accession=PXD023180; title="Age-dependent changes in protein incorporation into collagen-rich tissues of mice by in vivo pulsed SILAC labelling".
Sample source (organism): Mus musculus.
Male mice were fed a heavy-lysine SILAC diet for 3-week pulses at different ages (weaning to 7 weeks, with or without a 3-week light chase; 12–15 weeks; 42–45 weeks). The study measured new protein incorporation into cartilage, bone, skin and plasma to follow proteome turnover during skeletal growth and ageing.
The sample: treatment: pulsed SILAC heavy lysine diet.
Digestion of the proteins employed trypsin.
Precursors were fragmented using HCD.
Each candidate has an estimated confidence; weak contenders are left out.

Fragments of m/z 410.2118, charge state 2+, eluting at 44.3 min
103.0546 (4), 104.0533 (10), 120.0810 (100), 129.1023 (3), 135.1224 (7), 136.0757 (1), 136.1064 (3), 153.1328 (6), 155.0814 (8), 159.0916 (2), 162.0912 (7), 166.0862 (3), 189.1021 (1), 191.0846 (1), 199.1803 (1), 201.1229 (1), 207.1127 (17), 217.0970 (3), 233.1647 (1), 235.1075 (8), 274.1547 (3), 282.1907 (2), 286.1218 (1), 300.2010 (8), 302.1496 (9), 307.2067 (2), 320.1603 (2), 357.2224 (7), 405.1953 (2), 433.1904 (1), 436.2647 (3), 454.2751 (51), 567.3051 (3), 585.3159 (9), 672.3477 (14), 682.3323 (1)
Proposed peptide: FSMPGFK[+6.0201] (very strong, 99%)
Molecular formula: C33[13C]6H56N8O9S; Theoretical neutral mass: 818.4092 Da; Precursor error: -0.2 ppm; Share of listed intensity explained: 87%; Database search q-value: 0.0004; Neutral mass: 818.409 Da; Stretches of unproven order: none
Annotated peaks: 120.08 is imm(F), 454.28 is y4, 207.11 is a2, 672.35 is y6, 104.05 is imm(M), 585.32 is y5, 302.15 is int(PGF), 300.20 is y2, 155.08 is int(PG), 235.11 is b2, 357.22 is y3, 135.12 is y1-H2O, 153.13 is y1, 217.10 is b2-H2O, 436.26 is y4-H2O, 136.11 is y1-NH3, 282.19 is y2-H2O, 433.19 is int(MPGF), 286.12 is int(MPG)